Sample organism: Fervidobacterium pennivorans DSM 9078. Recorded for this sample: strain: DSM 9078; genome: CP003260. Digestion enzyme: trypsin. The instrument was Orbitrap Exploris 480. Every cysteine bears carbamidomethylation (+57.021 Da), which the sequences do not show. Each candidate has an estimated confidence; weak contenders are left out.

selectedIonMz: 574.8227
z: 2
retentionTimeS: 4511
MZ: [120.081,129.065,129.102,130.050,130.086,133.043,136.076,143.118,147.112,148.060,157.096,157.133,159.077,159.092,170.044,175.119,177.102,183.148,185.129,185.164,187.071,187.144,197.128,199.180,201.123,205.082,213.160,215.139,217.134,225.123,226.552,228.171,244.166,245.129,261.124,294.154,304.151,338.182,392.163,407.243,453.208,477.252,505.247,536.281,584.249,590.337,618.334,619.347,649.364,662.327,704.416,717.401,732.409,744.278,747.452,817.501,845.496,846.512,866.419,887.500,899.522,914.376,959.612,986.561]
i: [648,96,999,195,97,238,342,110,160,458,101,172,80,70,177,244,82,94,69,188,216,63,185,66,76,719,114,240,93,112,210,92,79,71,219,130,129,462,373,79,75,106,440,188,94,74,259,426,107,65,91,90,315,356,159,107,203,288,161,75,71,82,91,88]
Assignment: KVPYMIIVGE
Chance of being right: 99%
Alternative assignments: none
Modified residues: none | Elemental formula: C54H89N11O14S | Matched intensity: 33% | Bond coverage: 5 of 9 | From protein: Threonine--tRNA ligase (thrS, H9UC13) | Location: 591-600 | Taxon: Fervidobacterium pennivorans | Precursor neutral mass: 1147.631 Da
Peak identities: y(1)-H2O = 130.050, Imm-Y = 136.076, y(1) = 148.060, y(2)-H2O = 187.071, y(2) = 205.082, b(2) = 228.171, y(3) = 304.151, int. PYM = 392.163, int. PYMI = 505.247, int. PYMII = 618.334, a(6) = 704.416, int. PYMIIV = 717.401, b(6) = 732.409, a(7) = 817.501, b(7) = 845.496